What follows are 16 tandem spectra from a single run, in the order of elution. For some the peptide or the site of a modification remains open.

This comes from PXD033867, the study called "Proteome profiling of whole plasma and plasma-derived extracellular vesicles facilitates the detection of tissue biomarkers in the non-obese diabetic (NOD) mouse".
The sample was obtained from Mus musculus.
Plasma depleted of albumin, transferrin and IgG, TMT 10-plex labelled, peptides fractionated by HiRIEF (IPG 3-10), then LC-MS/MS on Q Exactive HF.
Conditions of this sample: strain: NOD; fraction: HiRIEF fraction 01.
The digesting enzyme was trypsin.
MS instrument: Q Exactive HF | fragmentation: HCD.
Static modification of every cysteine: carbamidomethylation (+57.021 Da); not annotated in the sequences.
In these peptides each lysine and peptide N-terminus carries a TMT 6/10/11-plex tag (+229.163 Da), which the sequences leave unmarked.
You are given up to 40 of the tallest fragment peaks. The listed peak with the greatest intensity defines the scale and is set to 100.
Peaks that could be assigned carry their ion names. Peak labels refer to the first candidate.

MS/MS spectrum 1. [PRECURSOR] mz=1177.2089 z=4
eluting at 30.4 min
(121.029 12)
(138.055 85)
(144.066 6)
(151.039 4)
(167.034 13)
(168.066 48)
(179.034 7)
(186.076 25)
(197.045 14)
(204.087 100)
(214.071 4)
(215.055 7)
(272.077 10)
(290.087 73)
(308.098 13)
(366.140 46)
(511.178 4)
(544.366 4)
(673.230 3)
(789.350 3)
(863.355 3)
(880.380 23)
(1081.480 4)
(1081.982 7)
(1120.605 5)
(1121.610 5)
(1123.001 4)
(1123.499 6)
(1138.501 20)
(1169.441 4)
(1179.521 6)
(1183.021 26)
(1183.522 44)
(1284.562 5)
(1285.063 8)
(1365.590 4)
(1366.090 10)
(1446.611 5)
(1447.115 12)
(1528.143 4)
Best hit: not identified

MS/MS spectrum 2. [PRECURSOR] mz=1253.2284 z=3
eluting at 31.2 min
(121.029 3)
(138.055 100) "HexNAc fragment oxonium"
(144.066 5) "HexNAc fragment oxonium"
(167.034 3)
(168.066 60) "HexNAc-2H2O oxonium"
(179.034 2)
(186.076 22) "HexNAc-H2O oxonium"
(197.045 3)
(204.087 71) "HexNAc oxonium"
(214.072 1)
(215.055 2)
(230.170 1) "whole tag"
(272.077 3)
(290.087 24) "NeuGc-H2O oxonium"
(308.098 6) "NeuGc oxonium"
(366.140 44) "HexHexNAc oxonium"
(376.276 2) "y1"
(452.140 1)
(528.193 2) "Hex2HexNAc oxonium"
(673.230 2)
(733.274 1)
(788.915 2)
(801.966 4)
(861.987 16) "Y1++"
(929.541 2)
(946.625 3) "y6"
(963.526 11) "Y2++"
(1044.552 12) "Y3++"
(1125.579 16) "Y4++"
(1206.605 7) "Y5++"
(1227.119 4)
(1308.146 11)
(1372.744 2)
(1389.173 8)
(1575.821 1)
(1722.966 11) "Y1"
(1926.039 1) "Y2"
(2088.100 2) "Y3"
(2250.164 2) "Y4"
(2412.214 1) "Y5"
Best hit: DN[Glycan:HexNAc4Hex5NeuGc2]DSLITRK as its M+1 isotope
ID confidence: 90%
Competing matches: none close

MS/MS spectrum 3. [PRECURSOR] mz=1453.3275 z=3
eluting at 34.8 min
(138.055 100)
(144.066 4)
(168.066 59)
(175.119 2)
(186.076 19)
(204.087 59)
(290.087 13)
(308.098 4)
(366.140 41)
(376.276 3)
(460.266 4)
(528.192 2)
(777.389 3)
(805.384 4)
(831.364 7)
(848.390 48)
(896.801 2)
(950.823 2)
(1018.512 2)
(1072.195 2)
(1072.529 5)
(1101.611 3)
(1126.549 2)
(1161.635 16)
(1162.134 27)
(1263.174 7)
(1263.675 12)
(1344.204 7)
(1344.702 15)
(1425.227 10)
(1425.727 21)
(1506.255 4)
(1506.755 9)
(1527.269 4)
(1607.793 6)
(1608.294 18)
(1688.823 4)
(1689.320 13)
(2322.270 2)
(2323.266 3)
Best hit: no peptide assigned

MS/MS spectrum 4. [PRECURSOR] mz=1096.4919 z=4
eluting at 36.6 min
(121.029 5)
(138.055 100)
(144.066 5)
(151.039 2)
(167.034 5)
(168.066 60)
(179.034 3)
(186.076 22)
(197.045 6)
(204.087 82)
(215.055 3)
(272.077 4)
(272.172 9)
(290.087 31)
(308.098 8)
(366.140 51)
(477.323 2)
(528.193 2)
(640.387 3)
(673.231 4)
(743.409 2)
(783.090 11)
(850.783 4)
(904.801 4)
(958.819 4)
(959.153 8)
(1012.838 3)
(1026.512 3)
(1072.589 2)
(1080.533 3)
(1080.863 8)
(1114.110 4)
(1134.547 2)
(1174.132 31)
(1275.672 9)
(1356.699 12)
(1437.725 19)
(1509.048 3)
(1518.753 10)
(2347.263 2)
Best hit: no peptide assigned

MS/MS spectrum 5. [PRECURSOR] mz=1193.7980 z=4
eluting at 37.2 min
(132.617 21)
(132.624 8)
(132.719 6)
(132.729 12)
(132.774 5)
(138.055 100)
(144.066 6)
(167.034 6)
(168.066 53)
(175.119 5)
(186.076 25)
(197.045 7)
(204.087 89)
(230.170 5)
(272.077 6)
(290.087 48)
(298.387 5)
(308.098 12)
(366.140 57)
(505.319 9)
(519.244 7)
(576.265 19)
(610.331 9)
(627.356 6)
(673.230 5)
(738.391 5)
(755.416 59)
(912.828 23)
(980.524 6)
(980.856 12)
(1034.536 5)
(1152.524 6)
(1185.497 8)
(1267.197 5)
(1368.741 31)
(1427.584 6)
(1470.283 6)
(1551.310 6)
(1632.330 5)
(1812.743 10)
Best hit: unassigned

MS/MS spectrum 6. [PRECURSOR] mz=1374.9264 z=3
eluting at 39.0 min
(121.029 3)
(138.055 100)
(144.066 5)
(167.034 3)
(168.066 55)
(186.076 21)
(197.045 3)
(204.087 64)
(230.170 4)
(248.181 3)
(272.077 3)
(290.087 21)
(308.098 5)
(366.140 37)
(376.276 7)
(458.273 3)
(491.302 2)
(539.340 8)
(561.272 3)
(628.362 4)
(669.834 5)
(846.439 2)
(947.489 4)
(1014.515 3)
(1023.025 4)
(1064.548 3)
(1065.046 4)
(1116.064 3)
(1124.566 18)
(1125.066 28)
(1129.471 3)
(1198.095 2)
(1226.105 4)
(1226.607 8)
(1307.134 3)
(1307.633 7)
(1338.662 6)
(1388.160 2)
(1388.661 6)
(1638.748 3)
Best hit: no reliable match

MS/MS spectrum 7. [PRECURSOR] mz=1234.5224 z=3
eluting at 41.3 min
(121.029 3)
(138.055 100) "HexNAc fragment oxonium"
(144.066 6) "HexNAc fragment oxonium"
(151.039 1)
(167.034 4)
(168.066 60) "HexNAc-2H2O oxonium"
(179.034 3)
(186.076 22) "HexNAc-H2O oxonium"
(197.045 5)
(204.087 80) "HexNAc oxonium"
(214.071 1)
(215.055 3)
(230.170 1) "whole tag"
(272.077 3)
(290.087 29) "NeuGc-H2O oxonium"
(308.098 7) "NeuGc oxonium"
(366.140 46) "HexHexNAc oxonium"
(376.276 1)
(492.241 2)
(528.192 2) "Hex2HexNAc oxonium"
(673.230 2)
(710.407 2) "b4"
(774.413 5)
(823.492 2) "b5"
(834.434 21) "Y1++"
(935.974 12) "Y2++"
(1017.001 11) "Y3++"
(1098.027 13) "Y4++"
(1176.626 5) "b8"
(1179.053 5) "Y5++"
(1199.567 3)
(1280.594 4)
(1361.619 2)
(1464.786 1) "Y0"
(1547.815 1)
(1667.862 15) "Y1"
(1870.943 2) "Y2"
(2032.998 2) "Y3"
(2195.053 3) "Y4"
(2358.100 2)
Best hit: FGYILHTDN[Glycan:HexNAc4Hex5NeuGc2]R
ID confidence: 90%
Competing matches: none close

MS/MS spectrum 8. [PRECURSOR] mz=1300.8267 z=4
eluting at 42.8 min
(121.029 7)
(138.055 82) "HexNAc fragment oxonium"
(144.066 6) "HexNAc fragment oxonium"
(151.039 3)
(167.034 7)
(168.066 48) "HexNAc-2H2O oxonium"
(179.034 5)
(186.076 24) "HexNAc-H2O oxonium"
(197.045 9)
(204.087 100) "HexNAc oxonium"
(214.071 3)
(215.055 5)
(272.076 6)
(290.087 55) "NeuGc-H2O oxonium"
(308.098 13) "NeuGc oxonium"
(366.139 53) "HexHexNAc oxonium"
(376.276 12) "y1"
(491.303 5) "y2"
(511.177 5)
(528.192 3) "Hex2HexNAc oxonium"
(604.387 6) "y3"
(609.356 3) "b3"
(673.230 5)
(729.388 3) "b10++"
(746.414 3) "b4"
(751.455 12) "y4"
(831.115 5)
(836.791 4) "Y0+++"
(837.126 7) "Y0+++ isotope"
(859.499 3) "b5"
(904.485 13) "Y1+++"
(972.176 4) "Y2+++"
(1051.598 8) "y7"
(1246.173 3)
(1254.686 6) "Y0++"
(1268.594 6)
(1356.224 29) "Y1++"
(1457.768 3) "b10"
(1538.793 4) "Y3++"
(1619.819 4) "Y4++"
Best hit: ELHHLQEQN[Glycan:HexNAc4Hex5Fuc1NeuGc3]VSNVFLDK as its M+2 isotope
ID confidence: 90%
Competing matches: none close

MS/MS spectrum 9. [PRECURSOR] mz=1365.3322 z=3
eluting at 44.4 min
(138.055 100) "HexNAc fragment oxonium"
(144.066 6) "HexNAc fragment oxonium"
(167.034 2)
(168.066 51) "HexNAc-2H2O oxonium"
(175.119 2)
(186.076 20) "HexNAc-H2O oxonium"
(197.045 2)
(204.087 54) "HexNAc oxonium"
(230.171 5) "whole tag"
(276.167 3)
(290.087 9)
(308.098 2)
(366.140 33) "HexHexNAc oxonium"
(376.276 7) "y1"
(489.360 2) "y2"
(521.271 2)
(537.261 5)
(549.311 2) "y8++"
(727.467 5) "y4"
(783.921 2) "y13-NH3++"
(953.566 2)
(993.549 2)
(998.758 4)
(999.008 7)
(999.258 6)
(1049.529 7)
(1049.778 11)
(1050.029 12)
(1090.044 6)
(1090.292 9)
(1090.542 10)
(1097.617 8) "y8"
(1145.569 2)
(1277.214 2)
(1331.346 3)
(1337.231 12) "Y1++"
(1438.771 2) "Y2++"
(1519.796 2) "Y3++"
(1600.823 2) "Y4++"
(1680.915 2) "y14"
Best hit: VNLSFPSAQSLPASDTHLK carrying about 1623 Da of N-glycan of unsettled composition, taking the precursor as the M+1 isotope peak
ID confidence: 90%
Competing matches: none close

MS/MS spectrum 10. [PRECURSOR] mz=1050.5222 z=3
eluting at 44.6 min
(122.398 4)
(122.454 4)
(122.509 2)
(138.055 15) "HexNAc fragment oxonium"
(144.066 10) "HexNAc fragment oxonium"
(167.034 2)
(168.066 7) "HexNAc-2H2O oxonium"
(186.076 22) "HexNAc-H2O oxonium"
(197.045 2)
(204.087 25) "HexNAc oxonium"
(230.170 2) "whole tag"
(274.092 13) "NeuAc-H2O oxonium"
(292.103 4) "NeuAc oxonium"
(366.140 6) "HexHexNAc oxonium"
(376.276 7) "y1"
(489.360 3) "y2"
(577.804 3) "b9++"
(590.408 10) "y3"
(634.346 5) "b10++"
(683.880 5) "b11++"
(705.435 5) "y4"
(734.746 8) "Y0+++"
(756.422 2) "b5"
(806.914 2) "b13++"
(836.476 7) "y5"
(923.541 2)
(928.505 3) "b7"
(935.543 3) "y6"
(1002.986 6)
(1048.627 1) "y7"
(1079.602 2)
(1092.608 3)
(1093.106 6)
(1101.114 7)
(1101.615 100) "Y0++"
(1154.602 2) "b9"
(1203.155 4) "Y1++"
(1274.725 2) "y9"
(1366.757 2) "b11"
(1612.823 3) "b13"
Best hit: RGSPEATPELVMDTLK + O-linked sugar of composition HexNAc1Hex1NeuAc2 (+947.323 Da) (site open)
ID confidence: 90%
Competing matches: none close

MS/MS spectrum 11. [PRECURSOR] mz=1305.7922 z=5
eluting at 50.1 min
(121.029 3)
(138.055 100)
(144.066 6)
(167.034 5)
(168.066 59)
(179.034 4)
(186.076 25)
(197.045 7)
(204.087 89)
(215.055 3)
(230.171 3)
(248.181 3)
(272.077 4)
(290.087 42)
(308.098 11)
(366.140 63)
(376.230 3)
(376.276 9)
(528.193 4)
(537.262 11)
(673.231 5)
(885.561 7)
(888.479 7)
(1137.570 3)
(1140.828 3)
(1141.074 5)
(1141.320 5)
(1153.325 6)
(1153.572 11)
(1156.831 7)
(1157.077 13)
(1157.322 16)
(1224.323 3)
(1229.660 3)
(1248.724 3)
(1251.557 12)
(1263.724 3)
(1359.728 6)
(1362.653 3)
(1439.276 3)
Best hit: no peptide assigned

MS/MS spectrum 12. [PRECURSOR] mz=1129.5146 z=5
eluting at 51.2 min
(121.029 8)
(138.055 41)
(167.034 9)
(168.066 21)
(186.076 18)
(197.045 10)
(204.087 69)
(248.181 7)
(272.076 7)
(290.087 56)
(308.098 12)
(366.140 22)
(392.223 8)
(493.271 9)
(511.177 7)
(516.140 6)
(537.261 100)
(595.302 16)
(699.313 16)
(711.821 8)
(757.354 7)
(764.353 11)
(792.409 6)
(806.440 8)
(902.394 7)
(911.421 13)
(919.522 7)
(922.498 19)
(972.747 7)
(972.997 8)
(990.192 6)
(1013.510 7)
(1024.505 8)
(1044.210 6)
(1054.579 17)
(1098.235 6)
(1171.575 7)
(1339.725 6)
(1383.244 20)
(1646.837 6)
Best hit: unidentified

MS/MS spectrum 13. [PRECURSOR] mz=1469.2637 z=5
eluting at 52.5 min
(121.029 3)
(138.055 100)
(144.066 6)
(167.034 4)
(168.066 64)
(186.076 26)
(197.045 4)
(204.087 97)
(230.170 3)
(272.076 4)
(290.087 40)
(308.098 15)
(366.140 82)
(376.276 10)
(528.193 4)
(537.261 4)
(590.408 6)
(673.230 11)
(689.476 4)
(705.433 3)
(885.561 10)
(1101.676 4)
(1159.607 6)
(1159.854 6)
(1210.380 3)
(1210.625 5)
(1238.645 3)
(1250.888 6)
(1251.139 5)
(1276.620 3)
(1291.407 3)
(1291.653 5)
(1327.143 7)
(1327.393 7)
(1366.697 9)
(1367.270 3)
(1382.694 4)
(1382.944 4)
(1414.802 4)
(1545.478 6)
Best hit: no confident match

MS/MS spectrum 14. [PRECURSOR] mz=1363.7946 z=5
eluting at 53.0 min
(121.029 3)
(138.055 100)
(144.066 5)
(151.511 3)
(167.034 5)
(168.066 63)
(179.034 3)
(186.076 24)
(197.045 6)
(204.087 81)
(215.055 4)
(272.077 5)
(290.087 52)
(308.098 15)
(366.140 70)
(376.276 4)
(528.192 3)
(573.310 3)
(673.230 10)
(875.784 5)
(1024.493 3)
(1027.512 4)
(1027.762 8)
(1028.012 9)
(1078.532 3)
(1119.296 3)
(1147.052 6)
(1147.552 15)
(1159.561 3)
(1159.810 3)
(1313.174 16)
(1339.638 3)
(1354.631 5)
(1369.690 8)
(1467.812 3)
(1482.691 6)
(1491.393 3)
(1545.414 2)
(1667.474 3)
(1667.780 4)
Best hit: not identified

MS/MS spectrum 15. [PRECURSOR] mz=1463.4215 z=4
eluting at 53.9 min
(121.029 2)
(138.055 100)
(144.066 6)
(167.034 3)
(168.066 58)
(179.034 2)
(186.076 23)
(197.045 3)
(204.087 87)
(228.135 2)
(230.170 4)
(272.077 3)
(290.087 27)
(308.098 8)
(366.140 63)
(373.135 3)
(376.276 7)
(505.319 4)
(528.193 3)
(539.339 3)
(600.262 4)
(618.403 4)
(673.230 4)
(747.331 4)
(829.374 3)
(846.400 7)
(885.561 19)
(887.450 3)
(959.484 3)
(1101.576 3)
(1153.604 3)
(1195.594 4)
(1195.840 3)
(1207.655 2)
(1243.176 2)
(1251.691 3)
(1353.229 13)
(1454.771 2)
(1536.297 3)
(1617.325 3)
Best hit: no reliable match

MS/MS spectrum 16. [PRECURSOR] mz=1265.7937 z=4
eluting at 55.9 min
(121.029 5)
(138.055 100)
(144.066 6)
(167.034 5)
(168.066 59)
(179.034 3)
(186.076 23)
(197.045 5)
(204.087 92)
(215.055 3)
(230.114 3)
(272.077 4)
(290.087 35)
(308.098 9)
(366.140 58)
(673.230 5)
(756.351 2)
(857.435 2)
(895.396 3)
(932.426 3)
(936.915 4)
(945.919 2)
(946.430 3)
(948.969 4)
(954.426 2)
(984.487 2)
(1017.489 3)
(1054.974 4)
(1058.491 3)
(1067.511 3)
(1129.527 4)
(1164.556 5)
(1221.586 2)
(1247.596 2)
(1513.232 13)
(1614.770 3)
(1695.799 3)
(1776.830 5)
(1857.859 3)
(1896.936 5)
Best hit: unidentified